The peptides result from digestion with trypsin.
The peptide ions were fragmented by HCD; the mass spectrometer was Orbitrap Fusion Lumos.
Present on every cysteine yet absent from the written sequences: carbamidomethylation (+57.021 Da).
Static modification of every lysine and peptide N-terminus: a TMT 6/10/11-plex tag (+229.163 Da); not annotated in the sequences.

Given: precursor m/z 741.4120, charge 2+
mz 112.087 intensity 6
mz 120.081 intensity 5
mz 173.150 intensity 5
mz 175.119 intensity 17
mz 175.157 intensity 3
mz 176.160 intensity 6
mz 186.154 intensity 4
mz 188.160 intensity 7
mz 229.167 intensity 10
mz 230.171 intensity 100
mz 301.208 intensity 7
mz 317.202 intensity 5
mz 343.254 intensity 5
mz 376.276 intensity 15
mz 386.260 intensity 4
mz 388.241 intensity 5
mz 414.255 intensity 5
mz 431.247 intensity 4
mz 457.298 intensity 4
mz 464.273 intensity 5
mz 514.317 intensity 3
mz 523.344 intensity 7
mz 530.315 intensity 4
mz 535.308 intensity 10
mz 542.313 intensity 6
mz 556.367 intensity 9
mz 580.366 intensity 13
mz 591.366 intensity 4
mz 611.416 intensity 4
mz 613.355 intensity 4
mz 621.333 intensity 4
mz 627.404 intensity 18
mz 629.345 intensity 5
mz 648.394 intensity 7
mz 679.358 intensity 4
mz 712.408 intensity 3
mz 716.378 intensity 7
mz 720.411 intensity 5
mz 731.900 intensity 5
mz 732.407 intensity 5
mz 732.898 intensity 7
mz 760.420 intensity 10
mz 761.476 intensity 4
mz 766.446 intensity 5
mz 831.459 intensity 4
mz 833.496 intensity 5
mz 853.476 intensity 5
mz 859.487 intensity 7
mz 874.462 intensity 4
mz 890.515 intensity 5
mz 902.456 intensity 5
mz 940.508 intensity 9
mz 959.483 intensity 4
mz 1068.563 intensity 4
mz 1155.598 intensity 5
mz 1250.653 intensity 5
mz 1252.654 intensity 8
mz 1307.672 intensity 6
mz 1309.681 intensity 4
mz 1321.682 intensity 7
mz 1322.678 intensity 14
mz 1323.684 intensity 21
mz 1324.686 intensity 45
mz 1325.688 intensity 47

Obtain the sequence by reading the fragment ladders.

In neutral form, the 2+ precursor at m/z 741.4120 has a mass of 1480.809 Da.

Stepping through the y ions from the C-terminus, beginning from water plus a proton (19.018):
y1 376.276: +357.258 = K(+229.16)
y2 523.344: +147.068 = F
y3 580.366: +57.022 = G
y4 766.446: +186.080 = W
y5 853.476: +87.030 = S
y6 940.508: +87.032 = S
y7 1068.563: +128.055 = Q
y8 1155.598: +87.035 = S
MH+ minus the last y ion: 326.22 = P with the terminal +229.16

b series, read from the N-terminus, beginning at a proton (1.007):
b2 414.255: +413.248 = a gap that may be P + S, after taking off the terminal +229.16 (this step gives no order)
b3 542.313: +128.058 = Q
b4 629.345: +87.032 = S
b5 716.378: +87.033 = S
b6 902.456: +186.078 = W
b7 959.483: +57.027 = G
The last b ion falls 504.32 short of MH+ minus water, which corresponds to a gap that may be F + K(+229.16) (this step gives no order)

Peptide matched to the spectrum: PSQSSWGFK, computed mass 1480.808 Da.

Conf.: very strong, 99%
Fragment assignments: 120.081 [imm F] | 230.171 [whole tag] | 376.276 [y1] | 386.260 [a2] | 414.255 [b2] | 514.317 [a3] | 523.344 [y2] | 542.313 [b3] | 580.366 [y3] | 629.345 [b4] | 716.378 [b5] | 732.407 [p-18(2+)] | 732.898 [p-17(2+)] | 766.446 [y4] | 853.476 [y5] | 874.462 [a6] | 902.456 [b6] | 940.508 [y6] | 959.483 [b7] | 1068.563 [y7] | 1155.598 [y8]